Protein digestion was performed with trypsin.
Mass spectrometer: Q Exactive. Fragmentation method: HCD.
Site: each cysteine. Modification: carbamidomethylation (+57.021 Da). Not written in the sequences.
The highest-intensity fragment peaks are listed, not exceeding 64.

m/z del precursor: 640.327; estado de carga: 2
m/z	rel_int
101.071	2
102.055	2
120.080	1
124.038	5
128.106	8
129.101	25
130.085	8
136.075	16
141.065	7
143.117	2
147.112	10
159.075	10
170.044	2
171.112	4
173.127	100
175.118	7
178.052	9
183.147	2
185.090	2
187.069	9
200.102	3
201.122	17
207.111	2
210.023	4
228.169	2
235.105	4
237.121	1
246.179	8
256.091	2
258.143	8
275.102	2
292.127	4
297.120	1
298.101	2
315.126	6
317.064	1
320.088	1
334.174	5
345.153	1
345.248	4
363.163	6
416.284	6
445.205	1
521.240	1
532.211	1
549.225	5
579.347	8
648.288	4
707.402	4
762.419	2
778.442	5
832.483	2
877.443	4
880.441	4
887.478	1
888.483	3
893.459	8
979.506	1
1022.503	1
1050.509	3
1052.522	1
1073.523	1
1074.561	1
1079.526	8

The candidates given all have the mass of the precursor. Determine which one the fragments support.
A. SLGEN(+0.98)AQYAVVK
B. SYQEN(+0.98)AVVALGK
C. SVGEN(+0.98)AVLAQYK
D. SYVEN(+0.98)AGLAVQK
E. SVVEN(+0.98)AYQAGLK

Answer: A, SLGEN(+0.98)AQYAVVK. A count of matched b and y ions gives 12 for A, 1 for B, 1 for C, 1 for D and 1 for E.

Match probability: 0.99
Fragment assignments:
ion	m/z
a2	173.127
y1-18	129.101
b2	201.122
Y immonium	136.075
y1	147.112
internal GE-28	159.075
internal GE	187.069
y1-17	130.085
y8	893.459
y10	1079.526
b3	258.143
y2	246.179
y5	579.347
internal N(+0.98)AQ	315.126
internal AQY	363.163
y4	416.284
internal YAV	334.174
y7	778.442
y6	707.402
internal YA	235.105
internal QY	292.127
y3	345.248
internal LG	171.112
internal AQ	200.102
Q immonium	101.071
E immonium	102.055
internal LG-28	143.117
internal YA-28	207.111
y2-18	228.169
y9	1022.503